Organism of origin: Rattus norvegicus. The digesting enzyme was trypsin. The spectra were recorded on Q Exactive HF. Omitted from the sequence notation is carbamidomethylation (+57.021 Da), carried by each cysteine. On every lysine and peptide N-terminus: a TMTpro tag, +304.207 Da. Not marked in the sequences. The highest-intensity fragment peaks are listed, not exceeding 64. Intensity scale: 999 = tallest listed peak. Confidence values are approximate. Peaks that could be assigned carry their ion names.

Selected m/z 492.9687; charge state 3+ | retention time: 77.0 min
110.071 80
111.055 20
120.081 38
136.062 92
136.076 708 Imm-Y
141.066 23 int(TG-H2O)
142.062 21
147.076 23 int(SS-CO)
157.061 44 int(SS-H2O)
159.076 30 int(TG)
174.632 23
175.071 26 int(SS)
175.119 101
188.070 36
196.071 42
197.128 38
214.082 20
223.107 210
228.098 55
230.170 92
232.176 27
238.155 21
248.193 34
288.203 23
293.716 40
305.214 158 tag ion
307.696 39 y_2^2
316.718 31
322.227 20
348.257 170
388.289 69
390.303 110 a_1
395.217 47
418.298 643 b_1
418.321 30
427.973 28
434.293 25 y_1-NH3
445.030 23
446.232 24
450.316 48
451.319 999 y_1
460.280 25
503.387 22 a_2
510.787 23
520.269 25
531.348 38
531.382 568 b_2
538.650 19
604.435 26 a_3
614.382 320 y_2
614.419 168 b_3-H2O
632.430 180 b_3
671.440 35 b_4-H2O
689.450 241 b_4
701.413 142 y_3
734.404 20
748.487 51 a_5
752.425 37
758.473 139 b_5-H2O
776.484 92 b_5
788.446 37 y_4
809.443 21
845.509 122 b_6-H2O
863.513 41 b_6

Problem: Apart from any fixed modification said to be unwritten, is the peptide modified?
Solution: No modification to report.

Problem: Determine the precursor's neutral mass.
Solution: 1475.884 Da, calculated as (m/z − 1.00728) × 3.

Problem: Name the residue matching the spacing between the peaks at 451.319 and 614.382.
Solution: Gap of 163.063 observed, consistent with residue mass 163.063 for tyrosine (Y).

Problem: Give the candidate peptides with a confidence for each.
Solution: LLTGSSYK
Confidence: secure
Other candidates: n/a

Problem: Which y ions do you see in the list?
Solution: y1, y2, y3 and y4.

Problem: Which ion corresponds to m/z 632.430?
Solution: Ion b_3 is the peak at m/z 632.430: the first 3 residues (LLT), charge 1+.

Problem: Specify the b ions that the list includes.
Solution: b1, b2, b3, b4, b5 and b6.

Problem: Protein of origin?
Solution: CB1 cannabinoid receptor-interacting protein 1 (Cnrip1, Q5M7A7), residues 40 to 47 (other genes whose proteins hold it: 1).